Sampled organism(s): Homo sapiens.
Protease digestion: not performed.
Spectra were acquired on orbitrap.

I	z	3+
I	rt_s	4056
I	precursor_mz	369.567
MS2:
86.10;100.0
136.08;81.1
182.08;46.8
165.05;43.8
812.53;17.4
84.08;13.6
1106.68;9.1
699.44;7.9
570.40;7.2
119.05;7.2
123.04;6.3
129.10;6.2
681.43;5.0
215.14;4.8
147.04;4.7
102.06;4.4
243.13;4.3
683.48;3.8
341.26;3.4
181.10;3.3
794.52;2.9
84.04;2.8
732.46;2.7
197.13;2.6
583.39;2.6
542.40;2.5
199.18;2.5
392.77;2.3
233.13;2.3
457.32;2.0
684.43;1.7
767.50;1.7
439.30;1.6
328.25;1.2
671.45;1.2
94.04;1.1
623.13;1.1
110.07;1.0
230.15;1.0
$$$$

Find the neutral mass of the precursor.
M = (m/z − 1.00728) × 3 = 1105.679 Da.

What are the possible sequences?
KTKVIELLY
Estimated probability: 0.99
Not ruled out: none

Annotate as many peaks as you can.
84.04: imm(E-18)
84.08: imm(K-17)
86.10: imm(L/I)
102.06: imm(E)
136.08: imm(Y)
182.08: y1
215.14: int IE-28
230.15: b2
243.13: int IE
439.30: b4-18
457.32: b4
542.40: a5
570.40: b5
671.45: a6
681.43: b6-18
699.44: b6
794.52: b7-18
812.53: b7
1106.68: precursor

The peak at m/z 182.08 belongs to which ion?
The peak at m/z 182.08 comes from y1, that is, the last residue (Y), charge 1+.

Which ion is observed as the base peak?
Identity of m/z 86.10: imm(L/I) - the immonium ion of leucine or isoleucine.

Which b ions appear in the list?
b2, b4, b5, b6 and b7.